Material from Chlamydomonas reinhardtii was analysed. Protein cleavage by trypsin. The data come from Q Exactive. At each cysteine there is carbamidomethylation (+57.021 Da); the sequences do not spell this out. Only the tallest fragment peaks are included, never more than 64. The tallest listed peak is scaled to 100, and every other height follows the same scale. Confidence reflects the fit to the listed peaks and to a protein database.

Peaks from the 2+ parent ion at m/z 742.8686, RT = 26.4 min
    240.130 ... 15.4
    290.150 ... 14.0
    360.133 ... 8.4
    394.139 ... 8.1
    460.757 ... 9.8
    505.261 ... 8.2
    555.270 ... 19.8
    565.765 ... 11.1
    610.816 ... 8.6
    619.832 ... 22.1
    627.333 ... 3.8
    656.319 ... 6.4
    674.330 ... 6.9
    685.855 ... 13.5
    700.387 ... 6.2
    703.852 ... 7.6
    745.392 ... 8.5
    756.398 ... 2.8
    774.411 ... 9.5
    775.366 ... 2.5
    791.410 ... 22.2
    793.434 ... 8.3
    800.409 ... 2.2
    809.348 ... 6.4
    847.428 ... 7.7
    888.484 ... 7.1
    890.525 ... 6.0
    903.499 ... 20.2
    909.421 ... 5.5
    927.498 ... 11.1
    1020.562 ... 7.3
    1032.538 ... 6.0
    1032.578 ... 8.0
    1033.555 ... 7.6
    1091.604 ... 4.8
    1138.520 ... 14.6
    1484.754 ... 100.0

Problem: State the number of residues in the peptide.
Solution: Residue count: 13.

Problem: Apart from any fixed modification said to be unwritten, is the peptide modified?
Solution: No modifications to list.

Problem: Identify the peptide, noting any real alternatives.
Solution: DMFATKDVTEVTK (almost certain)

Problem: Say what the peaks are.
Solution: 394.139 b3, 619.832 y11++, 791.410 y7, 809.348 b7, 1020.562 y9, 1091.604 y10, 1138.520 b10

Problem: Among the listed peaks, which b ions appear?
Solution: b3, b7 and b10.

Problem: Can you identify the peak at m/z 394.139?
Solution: Peak at m/z 394.139, assigned b3: the first 3 residues (DMF), charge 1+.

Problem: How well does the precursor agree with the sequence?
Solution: By calculation the m/z is 742.8687, which means an error of -0.1 ppm.